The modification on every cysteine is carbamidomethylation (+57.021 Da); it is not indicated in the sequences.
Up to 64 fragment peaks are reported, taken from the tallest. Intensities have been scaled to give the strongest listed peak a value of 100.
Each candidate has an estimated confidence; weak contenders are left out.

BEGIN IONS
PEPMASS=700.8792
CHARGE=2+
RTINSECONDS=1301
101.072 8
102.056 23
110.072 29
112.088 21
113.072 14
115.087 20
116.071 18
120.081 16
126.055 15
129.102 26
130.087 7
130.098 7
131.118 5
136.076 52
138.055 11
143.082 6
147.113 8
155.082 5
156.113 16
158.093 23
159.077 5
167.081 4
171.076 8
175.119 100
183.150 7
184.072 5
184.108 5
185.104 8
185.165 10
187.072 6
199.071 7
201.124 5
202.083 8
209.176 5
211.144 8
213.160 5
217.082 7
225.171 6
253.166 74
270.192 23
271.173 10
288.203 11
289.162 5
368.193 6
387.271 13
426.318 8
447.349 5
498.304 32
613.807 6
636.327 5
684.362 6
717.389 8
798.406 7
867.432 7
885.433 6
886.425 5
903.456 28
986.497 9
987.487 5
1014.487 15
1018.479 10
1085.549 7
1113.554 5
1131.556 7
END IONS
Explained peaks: 175.119 y1; 288.203 y2; 387.271 y3; 717.389 y6; 903.456 y8; 1018.479 y9; 1131.556 y10; 270.192 b2; 498.304 b4; 684.362 b6; 798.406 b7; 885.433 b8; 1014.487 b9; 1113.554 b10; 158.093 y1-NH3; 271.173 y2-NH3; 886.425 y8-NH3; 253.166 b2-NH3; 867.432 b8-H2O; 159.077 int. GE-CO; 184.072 int. NS-H2O; 185.165 int. VI-CO; 187.072 int. GE; 199.071 int. SE-H2O; 202.083 int. NS; 213.160 int. VI; 217.082 int. SE; 102.056 immonium E; 112.088 immonium R-NH3
Best hit: IRIN(+0.98)GENSEVIR (0.99)
Monoisotopic mass: 1399.7419 Da
Precursor error: +1.4 ppm
Explained intensity: 56%
From protein: Low-density lipoprotein receptor-related protein 2 (LRP2, P98164)
Protein positions: 2261-2272
Protein's organism: Homo sapiens
Measured neutral mass: 1399.744 Da
Order not fixed by the main ion series: I1-R2, G5-E6

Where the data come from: The sample is from Homo sapiens. The sample: material: urinary exosomes. Cleavage enzyme: trypsin. The fragmentation method was HCD.